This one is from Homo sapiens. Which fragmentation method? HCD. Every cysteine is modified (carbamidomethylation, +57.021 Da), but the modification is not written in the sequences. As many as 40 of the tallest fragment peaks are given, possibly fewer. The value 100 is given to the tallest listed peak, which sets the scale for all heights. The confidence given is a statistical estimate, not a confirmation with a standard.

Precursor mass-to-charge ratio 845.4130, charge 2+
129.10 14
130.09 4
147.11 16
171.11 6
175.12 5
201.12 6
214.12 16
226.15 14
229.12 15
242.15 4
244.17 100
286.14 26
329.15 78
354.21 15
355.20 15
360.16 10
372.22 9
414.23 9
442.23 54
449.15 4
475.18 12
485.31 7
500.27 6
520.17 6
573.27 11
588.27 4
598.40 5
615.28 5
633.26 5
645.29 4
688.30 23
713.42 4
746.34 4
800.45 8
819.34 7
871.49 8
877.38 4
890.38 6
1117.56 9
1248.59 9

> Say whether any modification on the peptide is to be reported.
Yes, report carbamylation on the N-terminus.

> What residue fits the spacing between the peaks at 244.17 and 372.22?
The gap amounts to 128.05; the matching residue is glutamine (Q) at residue mass 128.06.

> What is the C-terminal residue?
K, lysine.

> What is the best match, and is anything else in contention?
- (carb)-GIDLMDMASDILQPK (secure)

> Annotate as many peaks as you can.
129.10: y1-H2O+, 130.09: y1-NH3+, 147.11: y1+, 201.12: internal-ID-CO, 214.12: b2+, 226.15: y2-H2O+, 229.12: internal-ID, 242.15: internal-LQ, 244.17: y2+, 329.15: b3+, 354.21: y3-H2O+, 355.20: y3-NH3+, 360.16: internal-DLM, 372.22: y3+, 414.23: a4+, 442.23: b4+, 449.15: internal-MDMA, 475.18: internal-DLMD, 485.31: y4+, 573.27: b5+, 598.40: y5+, 688.30: b6+, 713.42: y6+, 800.45: y7+, 819.34: b7+, 871.49: y8+, 890.38: b8+, 1117.56: y10+, 1248.59: y11+

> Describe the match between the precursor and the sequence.
That is an error of +0.1 ppm, since the calculated m/z is 845.4129.